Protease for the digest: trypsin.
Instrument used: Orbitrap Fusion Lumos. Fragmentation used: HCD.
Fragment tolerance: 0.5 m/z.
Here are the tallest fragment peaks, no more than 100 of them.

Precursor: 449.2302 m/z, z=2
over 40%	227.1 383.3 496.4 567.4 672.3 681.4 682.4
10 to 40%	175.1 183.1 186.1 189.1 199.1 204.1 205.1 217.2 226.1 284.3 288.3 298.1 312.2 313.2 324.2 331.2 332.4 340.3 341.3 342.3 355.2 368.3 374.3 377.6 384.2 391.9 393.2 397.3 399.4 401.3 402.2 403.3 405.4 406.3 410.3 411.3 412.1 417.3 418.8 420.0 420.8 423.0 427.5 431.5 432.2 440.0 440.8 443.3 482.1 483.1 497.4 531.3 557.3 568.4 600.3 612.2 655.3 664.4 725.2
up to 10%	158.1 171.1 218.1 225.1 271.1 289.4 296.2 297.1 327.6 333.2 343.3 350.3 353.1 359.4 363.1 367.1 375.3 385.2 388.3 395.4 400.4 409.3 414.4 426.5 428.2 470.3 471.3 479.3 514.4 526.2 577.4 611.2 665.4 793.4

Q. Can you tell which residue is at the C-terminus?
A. R = arginine.

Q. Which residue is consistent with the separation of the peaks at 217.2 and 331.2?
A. Difference 114.0, in line with asparagine (N) (residue mass 114.0).

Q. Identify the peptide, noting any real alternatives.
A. {"DTNALAHR": "near certain, 99%"}

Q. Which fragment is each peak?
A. y1 at 175.1, y2 at 312.2, y3 at 383.3, y4 at 496.4, y5 at 567.4, y6 at 681.4, b2 at 217.2, b3 at 331.2, b4 at 402.2, y4-NH3 at 479.3, y6-NH3 at 664.4, a2 at 189.1, b4+i at 403.3, y4+i at 497.4, y5+i at 568.4, y6-NH3+i at 665.4, y6+i at 682.4